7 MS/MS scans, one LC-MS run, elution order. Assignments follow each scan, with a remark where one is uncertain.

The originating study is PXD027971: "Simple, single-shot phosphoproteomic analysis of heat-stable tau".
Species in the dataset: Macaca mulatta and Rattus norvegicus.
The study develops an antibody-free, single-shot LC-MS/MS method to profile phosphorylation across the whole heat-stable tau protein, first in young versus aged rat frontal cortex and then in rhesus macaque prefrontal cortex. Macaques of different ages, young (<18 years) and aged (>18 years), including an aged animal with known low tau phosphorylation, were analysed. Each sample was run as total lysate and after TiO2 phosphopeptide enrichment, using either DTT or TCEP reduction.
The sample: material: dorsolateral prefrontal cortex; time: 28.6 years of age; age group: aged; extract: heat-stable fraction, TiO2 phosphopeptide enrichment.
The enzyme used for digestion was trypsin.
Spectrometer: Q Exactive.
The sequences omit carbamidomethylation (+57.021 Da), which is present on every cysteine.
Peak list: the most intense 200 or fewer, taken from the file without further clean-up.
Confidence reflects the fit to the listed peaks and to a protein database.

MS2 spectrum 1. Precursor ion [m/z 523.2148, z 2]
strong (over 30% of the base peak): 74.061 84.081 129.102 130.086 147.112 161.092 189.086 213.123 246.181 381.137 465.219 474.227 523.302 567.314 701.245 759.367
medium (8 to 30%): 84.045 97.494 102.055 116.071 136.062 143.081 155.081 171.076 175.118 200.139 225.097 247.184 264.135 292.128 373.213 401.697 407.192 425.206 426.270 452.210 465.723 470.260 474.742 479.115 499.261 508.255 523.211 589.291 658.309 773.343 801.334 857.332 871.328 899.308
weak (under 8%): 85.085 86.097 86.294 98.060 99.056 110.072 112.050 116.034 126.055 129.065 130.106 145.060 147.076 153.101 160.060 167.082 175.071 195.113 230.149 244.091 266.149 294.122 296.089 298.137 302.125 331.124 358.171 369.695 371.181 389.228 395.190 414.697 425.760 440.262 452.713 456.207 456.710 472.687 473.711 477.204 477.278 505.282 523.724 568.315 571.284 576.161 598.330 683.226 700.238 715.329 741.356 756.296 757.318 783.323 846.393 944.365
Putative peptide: TSTES[Phospho]STPR (65%); TSTESS[Phospho]TPR (20%); TSTS[Phospho]ESTPR (5%)
Species: Macaca mulatta
Peak labels, taking the likeliest candidate:
- y1, 175.118
- y3, 373.213
- y6, 756.296
- y7, 857.332
- y8, 944.365
- y8(2+), 472.687
- b2, 189.086
- y6-98, 658.309
- y7-98, 759.367
- y8-98, 846.393
- b2-18, 171.076
- a1, 74.061
- a2, 161.092
- parent-98(2+), 474.227
- parent(2+), 523.211
- E-18 immonium, 84.045
- E immonium, 102.055

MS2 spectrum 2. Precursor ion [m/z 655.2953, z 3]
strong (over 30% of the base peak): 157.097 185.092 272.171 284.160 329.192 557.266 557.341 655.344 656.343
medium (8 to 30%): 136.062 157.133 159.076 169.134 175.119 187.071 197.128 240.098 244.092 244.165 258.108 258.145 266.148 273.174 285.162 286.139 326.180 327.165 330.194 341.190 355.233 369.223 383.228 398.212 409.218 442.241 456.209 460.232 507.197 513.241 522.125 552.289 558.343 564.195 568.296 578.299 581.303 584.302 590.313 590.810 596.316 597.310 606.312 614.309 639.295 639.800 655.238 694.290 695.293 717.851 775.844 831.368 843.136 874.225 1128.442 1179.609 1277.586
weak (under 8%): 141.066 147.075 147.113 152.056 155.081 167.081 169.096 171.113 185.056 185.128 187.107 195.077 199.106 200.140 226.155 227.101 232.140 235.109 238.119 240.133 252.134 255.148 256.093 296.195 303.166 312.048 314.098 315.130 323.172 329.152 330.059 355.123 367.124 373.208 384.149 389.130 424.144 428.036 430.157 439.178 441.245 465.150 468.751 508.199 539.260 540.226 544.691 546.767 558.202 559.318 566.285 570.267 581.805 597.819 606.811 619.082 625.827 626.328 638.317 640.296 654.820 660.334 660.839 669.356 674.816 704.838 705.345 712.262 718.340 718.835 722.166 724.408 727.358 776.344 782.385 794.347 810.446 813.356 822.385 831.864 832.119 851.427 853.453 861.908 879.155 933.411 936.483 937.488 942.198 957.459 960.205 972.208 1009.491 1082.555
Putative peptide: VGEQDSAPTQEKPTS[Phospho]PGR (95%)
Modified residues: phosphorylation on S15 | Calculated monoisotopic mass: 1962.8684 Da
Peak labels:
- y1, 175.119
- y2, 232.140
- y3, 329.192
- y6, 694.290
- y7, 822.385
- y11, 1277.586
- y11(2+), 639.295
- y12(2+), 674.816
- y14(2+), 775.844
- b2, 157.097
- b3, 286.139
- y4-98, 398.212
- y6-98, 596.316
- y7-98, 724.408
- y8-98, 853.453
- y8-18, 933.411
- y10-98, 1082.555
- y11-98, 1179.609
- y11-98(2+), 590.313
- y12-98(2+), 625.827
- y15-17(2+), 831.368
- a3, 258.145
- internal GEQ, 315.130
- internal PTQ, 327.165
- internal GEQD, 430.157
- internal PTQE, 456.209
- internal PTQEK, 584.302
- y3 M+1, 330.194
- y11-98(2+) M+1, 590.810
- y12-98(2+) M+1, 626.328
- y11(2+) M+1, 639.800
- y11(2+) M+2, 640.296
- y6 M+1, 695.293
- y14(2+) M+1, 776.344
- y15-17(2+) M+1, 831.864

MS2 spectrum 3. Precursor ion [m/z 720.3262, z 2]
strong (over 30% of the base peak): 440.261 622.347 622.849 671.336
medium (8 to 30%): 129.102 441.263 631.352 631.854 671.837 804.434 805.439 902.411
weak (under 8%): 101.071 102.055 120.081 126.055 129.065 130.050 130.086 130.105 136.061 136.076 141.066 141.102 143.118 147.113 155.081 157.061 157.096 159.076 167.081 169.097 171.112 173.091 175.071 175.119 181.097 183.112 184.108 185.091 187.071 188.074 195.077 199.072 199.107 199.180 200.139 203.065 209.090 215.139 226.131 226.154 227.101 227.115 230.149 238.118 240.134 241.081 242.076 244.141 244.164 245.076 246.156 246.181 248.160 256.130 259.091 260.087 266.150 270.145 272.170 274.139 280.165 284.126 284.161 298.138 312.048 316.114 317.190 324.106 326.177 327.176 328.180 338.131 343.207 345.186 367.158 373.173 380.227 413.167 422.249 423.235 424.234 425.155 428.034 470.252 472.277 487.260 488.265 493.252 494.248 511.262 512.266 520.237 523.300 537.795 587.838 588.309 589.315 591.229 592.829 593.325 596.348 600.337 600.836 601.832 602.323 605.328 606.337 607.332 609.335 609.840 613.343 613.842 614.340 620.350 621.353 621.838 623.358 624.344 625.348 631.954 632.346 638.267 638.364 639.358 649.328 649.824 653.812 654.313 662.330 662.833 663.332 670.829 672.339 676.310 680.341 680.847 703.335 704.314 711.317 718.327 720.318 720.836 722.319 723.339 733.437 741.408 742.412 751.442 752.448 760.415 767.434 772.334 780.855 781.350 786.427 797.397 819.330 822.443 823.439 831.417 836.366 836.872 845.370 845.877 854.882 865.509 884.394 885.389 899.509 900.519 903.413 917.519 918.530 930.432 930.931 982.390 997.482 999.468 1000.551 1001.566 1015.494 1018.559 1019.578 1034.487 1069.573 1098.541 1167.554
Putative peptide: SRT[Phospho]PSLPT[Phospho]PPAR (90%); S[Phospho]RTPSLPT[Phospho]PPAR (5%)
Too few site-determining ions to place the modification firmly.
Modified residues: phosphorylation on T3 and phosphorylation on T8 | Calculated monoisotopic mass: 1438.6371 Da | Species: Macaca mulatta
Peak labels, taking the likeliest candidate:
- y1, 175.119
- y2, 246.156
- y3, 343.207
- y4, 440.261
- y6, 718.327
- y7, 831.417
- y9, 1015.494
- b2, 244.141
- b3, 425.155
- b6, 722.319
- y3-17, 326.177
- y4-18, 422.249
- y4-17, 423.235
- y5-98, 523.300
- y6-98, 620.350
- y7-98, 733.437
- y9-98, 917.519
- y9-18, 997.482
- y10-98, 1098.541
- b2-18, 226.131
- b2-17, 227.115
- b3-98, 327.176
- b5-98, 511.262
- b5-18, 591.229
- b6-98, 624.344
- b6-18, 704.314
- b8-98, 902.411
- b9-98, 999.468
- b11-98, 1167.554
- parent-98(2+), 671.336
- parent-18(2+), 711.317
- internal PPA, 266.150
- b3-98 M+1, 328.180
- y4 M+1, 441.263
- b5-98 M+1, 512.266
- y6-98 M+1, 621.353
- b6-98 M+1, 625.348
- parent-98(2+) M+1, 671.837
- parent-98(2+) M+2, 672.339
- b8-98 M+1, 903.413
- y9-98 M+1, 918.530

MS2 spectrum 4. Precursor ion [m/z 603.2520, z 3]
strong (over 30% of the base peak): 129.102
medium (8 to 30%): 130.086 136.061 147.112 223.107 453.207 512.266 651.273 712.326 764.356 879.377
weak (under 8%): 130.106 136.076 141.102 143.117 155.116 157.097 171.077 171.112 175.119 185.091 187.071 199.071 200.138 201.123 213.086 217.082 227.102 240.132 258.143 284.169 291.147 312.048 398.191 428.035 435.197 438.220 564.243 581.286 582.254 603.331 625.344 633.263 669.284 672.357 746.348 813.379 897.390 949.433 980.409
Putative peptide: ESVHESIDTMS[Phospho]PMHK (99%)
Modified residues: phosphorylation on S11 | Calculated monoisotopic mass: 1806.7318 Da
Peak labels:
- y1, 147.112
- y2, 284.169
- y4, 512.266
- b2, 217.082
- b4, 453.207
- b5, 582.254
- b6, 669.284
- b8, 897.390
- y1-18, 129.102
- y1-17, 130.086
- y3-17, 398.191
- y5-98, 581.286
- y5-98(2+), 291.147
- y6-98, 712.326
- y7-98, 813.379
- b2-18, 199.071
- b4-18, 435.197
- b5-18, 564.243
- b6-18, 651.273
- b7-18, 764.356
- b8-18, 879.377
- internal SI, 201.123
- y1-18 M+1, 130.106

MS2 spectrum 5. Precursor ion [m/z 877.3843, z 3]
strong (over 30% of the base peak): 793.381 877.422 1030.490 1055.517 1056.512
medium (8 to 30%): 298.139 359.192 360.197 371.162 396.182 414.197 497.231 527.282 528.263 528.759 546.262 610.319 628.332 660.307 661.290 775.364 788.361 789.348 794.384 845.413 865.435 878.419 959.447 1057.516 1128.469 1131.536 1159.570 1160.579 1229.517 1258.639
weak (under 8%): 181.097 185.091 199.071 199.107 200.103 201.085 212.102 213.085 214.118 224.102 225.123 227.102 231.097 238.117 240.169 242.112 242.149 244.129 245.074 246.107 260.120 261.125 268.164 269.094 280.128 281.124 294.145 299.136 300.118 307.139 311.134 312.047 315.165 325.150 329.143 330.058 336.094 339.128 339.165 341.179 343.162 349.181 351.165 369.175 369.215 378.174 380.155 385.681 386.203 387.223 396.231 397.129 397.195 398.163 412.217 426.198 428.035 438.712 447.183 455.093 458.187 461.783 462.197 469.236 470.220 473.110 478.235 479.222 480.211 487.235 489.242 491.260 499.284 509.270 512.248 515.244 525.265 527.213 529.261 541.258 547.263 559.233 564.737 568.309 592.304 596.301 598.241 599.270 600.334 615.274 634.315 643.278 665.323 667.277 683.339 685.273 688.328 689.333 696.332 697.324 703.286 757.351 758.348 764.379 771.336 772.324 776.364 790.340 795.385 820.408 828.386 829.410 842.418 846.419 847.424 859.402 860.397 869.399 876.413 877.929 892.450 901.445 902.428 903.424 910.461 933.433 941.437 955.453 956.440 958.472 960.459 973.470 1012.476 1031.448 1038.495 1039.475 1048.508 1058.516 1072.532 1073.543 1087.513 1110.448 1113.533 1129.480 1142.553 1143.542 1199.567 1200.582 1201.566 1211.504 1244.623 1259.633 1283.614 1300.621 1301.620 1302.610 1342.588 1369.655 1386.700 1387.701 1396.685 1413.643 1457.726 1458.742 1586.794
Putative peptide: LQSTEFS[Phospho]PSGSETGSPGLQNGEGQR (45%); LQS[Phospho]TEFSPSGSETGSPGLQNGEGQR (20%); LQST[Phospho]EFSPSGSETGSPGLQNGEGQR (10%); LQSTEFSPS[Phospho]GSETGSPGLQNGEGQR (10%)
Too few site-determining ions to place the modification firmly.
Species: Macaca mulatta
Peak labels, taking the likeliest candidate:
- y4, 489.242
- y5, 546.262
- y6, 660.307
- y7, 788.361
- y8, 901.445
- y9, 958.472
- y10, 1055.517
- y10(2+), 528.263
- y11, 1142.553
- y12, 1199.567
- y13, 1300.621
- b2, 242.149
- y6-17, 643.278
- y7-17, 771.336
- y7-18(2+), 385.681
- y9-17, 941.437
- y10-17, 1038.495
- b2-17, 225.123
- b4-18, 412.217
- b5-18, 541.258
- b6-18, 688.328
- b7-98, 775.364
- b9-98, 959.447
- y5 M+1, 547.263
- b6-18 M+1, 689.333
- b7-98 M+1, 776.364
- b9-98 M+1, 960.459
- y10 M+1, 1056.512
- y10 M+2, 1057.516
- y10 M+3, 1058.516
- y13 M+1, 1301.620

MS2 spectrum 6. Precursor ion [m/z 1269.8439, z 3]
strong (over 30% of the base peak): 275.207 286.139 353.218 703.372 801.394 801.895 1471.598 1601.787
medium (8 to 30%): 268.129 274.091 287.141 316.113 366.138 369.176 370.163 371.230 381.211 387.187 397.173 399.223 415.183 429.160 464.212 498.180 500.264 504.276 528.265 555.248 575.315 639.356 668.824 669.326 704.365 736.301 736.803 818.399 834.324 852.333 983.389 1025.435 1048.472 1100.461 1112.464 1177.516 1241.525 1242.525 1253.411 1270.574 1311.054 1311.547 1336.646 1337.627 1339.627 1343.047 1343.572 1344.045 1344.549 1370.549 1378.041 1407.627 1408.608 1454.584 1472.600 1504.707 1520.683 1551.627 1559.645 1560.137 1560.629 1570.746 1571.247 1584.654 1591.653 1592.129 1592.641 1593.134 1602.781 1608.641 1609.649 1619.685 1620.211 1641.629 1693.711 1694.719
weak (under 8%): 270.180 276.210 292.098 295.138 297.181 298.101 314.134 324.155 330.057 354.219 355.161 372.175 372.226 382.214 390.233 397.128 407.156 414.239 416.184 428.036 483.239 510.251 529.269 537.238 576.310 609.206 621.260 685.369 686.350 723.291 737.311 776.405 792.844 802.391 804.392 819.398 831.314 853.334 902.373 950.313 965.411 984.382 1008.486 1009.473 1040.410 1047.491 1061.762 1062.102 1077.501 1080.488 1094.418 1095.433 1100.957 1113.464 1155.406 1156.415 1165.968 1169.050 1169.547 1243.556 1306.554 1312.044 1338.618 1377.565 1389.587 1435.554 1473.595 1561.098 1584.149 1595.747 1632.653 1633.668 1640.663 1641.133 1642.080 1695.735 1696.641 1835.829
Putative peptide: EGVIEPDTDS[Phospho]PQEMGDENAEITEEM[Oxidation]M[Oxidation]DQANDKK (95%)
Modified residues: phosphorylation on S10, oxidation on M25 and oxidation on M26 | Calculated monoisotopic mass: 3806.5006 Da
Peak labels:
- y2, 275.207
- y3, 390.233
- y4, 504.276
- y5, 575.315
- y6, 703.372
- y7, 818.399
- y9, 1112.464
- y10(2+), 621.260
- y11, 1370.549
- y12, 1471.598
- y12(2+), 736.301
- y13(2+), 792.844
- y19(2+), 1100.461
- y20(2+), 1165.968
- y23(2+), 1343.047
- b3, 286.139
- b4, 399.223
- b5, 528.265
- y3-18, 372.226
- y6-17, 686.350
- y9-64, 1048.472
- y9-17, 1095.433
- y10-64, 1177.516
- y11-64, 1306.554
- y12-17, 1454.584
- y13-64, 1520.683
- y23-64(2+), 1311.054
- y24-98(2+), 1377.565
- y29-17(2+), 1696.641
- b3-18, 268.129
- b4-18, 381.211
- b5-18, 510.251
- b10-98, 1025.435
- a4, 371.230
- internal GVI, 270.180
- internal PDT, 314.134
- internal PQE, 355.161
- internal PDTD, 429.160
- y2 M+1, 276.210
- b3 M+1, 287.141
- b4-18 M+1, 382.214
- b5 M+1, 529.269
- y12(2+) M+1, 736.803
- y12(2+) M+2, 737.311
- y7 M+1, 819.398
- y19(2+) M+1, 1100.957
- y9 M+1, 1113.464
- y23-64(2+) M+1, 1311.547
- y23-64(2+) M+2, 1312.044
- y12 M+1, 1472.600
- y12 M+2, 1473.595

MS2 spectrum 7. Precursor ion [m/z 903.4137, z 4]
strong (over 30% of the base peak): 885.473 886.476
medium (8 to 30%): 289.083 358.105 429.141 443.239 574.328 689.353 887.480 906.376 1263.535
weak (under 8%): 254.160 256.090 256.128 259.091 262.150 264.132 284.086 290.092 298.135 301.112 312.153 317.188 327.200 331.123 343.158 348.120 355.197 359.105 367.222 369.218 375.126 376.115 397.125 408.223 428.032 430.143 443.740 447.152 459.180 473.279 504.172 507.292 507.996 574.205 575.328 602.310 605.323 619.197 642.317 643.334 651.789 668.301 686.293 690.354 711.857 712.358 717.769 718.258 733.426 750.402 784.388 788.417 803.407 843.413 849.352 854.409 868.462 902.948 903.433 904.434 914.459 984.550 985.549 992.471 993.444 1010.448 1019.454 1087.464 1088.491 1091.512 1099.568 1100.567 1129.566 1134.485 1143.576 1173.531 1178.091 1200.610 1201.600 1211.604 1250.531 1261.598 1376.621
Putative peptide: [Acetyl]-MDSAGQDINLNS[Phospho]PNKGLLSDSMTDVPVDTGVAAR (65%); [Acetyl]-MDSAGQDINLNSPNKGLLS[Phospho]DSMTDVPVDTGVAAR (15%); [Acetyl]-MDSAGQDINLNSPNKGLLSDS[Phospho]MTDVPVDTGVAAR (10%)
Too few site-determining ions to place the modification firmly.
Peak labels, taking the likeliest candidate:
- y3, 317.188
- y5, 473.279
- y6, 574.328
- y7, 689.353
- y8, 788.417
- y9, 885.473
- y9(2+), 443.239
- y10, 984.550
- y11, 1099.568
- y12, 1200.610
- b2, 289.083
- b3, 376.115
- b4, 447.152
- b5, 504.172
- b10, 1087.464
- b3-18, 358.105
- b4-18, 429.141
- b21-98(2+), 1091.512
- a3, 348.120
- internal GQD, 301.112
- internal DVP, 312.153
- internal DSAG, 331.123
- internal DIN, 343.158
- b3-18 M+1, 359.105
- b4-18 M+1, 430.143
- y9(2+) M+1, 443.740
- y6 M+1, 575.328
- y7 M+1, 690.354
- y9 M+1, 886.476
- y9 M+2, 887.480
- y10 M+1, 985.549
- y11 M+1, 1100.567